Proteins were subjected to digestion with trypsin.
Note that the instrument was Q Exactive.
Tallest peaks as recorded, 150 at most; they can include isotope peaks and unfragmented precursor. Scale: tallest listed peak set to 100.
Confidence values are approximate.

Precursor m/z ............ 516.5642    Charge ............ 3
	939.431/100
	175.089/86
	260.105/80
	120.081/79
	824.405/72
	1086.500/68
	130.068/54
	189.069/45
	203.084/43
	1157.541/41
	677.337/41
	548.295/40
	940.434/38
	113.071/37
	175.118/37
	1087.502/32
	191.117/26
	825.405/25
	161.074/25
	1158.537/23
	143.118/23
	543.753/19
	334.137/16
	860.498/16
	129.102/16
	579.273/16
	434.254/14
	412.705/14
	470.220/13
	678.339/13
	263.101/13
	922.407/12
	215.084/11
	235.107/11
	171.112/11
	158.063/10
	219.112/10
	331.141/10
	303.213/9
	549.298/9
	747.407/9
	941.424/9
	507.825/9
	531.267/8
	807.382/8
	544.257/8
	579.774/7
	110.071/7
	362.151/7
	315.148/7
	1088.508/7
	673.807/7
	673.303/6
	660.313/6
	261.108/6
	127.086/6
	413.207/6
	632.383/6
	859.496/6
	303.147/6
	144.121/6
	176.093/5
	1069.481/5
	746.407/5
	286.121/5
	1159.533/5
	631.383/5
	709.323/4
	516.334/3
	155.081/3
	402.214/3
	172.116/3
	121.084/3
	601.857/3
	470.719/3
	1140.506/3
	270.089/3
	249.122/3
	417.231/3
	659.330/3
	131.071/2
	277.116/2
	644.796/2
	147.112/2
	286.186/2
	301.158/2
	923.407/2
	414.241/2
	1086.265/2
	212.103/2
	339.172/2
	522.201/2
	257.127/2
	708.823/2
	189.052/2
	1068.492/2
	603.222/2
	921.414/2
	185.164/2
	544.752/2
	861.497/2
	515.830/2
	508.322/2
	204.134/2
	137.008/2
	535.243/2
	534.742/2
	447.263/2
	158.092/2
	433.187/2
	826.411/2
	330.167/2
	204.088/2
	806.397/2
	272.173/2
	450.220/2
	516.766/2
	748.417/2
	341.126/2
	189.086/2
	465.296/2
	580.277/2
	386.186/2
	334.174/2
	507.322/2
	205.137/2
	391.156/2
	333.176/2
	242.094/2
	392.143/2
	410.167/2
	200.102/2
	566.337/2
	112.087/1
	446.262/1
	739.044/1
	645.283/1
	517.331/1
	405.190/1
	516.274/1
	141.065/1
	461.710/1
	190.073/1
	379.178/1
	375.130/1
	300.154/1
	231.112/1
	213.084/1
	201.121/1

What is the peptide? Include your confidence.
MAGMAFDFENMKR
Certainty: 0.99
Alternatives: nothing close

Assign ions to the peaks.
939.431 -> y7, 175.089 -> a2, 260.105 -> b3, 120.081 -> imm F, 824.405 -> y6, 1086.500 -> y8, 189.069 -> internal GM, 203.084 -> b2, 1157.541 -> y9, 677.337 -> y5, 548.295 -> y4, 940.434 -> y7 isotope, 175.118 -> y1, 1087.502 -> y8 isotope, 191.117 -> internal AF-CO, 825.405 -> y6 isotope, 161.074 -> internal GM-CO, 1158.537 -> y9 isotope, 543.753 -> y8 2+, 334.137 -> internal AFD, 579.273 -> y9 2+, 434.254 -> y3, 412.705 -> y6 2+, 470.220 -> y7 2+, 678.339 -> y5 isotope, 263.101 -> internal FD, 922.407 -> y7-NH3, 235.107 -> internal FD-CO, 219.112 -> internal AF, 331.141 -> internal AGMA, 303.213 -> y2, 549.298 -> y4 isotope, 531.267 -> y4-NH3, 807.382 -> y6-NH3, 544.257 -> y8 2+ isotope, 579.774 -> y9 2+ isotope, 1088.508 -> y8 2nd isotope, 673.807 -> y11 2+ isotope, 673.303 -> y11 2+, 660.313 -> y5-NH3, 261.108 -> b3 isotope, 413.207 -> y6 2+ isotope, 176.093 -> a2 isotope, 1069.481 -> y8-NH3, 1159.533 -> y9 2nd isotope, 121.084 -> imm F isotope, 470.719 -> y7 2+ isotope, 1140.506 -> y9-NH3, 249.122 -> internal FE-CO, 659.330 -> y5-H2O, 277.116 -> internal FE, 644.796 -> y10 2+, 286.186 -> y2-NH3, 923.407 -> y7-NH3 isotope, 339.172 -> y5 2+, 522.201 -> internal FENM, 708.823 -> y12 2+, 1068.492 -> y8-H2O, 921.414 -> y7-H2O, 535.243 -> y8-NH3 2+, 158.092 -> y1-NH3, 826.411 -> y6 2nd isotope, 330.167 -> y5-H2O 2+, 204.088 -> b2 isotope, 806.397 -> y6-H2O, 580.277 -> y9 2+ 2nd isotope, 391.156 -> internal FEN, 242.094 -> b3-H2O, 392.143 -> internal DFE, 410.167 -> internal FDF, 112.087 -> imm R-NH3, 461.710 -> y7-NH3 2+, 190.073 -> internal GM isotope, 375.130 -> internal ENM

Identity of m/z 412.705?
m/z 412.705 corresponds to y6 2+, i.e. the last 6 residues (FENMKR), charge 2+.

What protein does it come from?
Rab GDP dissociation inhibitor (GDI1, A0A1D5Q262, Macaca mulatta), residues 433 to 445 (other genes whose proteins hold it: 1).